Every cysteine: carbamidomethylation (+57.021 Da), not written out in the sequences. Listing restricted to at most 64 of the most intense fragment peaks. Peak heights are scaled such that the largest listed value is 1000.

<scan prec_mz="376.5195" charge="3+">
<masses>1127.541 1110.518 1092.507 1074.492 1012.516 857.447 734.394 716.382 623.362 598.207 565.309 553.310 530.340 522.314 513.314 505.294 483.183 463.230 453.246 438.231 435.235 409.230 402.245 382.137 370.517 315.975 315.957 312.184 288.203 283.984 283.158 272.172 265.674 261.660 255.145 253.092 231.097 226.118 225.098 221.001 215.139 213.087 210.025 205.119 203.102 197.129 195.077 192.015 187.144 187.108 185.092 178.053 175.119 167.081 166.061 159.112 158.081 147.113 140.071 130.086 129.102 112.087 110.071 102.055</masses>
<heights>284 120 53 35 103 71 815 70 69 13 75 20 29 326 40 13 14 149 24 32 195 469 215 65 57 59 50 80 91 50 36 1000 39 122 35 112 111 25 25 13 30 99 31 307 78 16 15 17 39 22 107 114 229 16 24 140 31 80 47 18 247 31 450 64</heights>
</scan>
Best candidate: DHETDKNLR, 0.99
Mods: none; Monoisotopic mass: 1126.5367 Da; Error: -0.0 ppm; Cleavages seen: 8 of 8; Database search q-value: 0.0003; Precursor neutral mass: 1126.537 Da; Order taken from the database: none
Interpreted peaks:
- 102.055: immonium E
- 110.071: immonium H
- 112.087: immonium R-NH3
- 175.119: y1+
- 225.098: a2+
- 253.092: b2+
- 265.674: y4++
- 288.203: y2+
- 370.517: parent-H2O+++
- 382.137: b3+
- 402.245: y3+
- 438.231: y7++
- 483.183: b4+
- 513.314: y4-NH3+
- 530.340: y4+
- 598.207: b5+
- 857.447: y7-H2O+
- 1012.516: y8+
- 1127.541: parent+

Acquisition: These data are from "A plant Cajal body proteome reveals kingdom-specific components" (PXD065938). The sample originates from Nicotiana benthamiana. Proteolysis was carried out with trypsin. Processing: isotope clusters collapsed and converted to charge 1; other peaks left as measured.